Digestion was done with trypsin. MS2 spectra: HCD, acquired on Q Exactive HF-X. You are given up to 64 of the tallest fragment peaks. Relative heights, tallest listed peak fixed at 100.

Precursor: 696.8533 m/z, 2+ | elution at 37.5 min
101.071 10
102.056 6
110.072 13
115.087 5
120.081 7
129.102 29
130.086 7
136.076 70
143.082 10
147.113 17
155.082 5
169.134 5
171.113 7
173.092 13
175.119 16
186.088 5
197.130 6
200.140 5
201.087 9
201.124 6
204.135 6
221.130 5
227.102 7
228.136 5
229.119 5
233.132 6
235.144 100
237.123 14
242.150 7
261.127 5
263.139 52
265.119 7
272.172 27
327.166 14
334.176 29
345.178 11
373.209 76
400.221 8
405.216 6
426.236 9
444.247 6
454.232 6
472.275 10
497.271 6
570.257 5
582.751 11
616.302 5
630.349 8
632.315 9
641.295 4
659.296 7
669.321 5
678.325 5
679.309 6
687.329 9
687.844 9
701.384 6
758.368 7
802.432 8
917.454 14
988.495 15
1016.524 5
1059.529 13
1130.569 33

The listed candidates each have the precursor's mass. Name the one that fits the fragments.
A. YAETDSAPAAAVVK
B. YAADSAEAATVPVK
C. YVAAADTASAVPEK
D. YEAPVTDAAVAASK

C, i.e. YVAAADTASAVPEK. Count of matched b and y ions: 1 for A, 1 for B, 13 for C and 1 for D.

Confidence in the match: 0.99
Marked peaks:
235.144 → a2
373.209 → y3
136.076 → Y immonium
263.139 → b2
1130.569 → y12
129.102 → y1-H2O
334.176 → b3
147.113 → y1
988.495 → y10
917.454 → y9
1059.529 → y11
173.092 → internal TA
143.082 → internal AA
472.275 → y4
687.844 → precursor-H2O^2
630.349 → y6
802.432 → y8
171.113 → internal VA
242.150 → internal VAA
130.086 → y1-NH3
227.102 → internal PE
405.216 → b4
701.384 → y7
102.056 → E immonium
197.130 → internal VP
115.087 → internal AA-CO
155.082 → internal TA-H2O
169.134 → internal VP-CO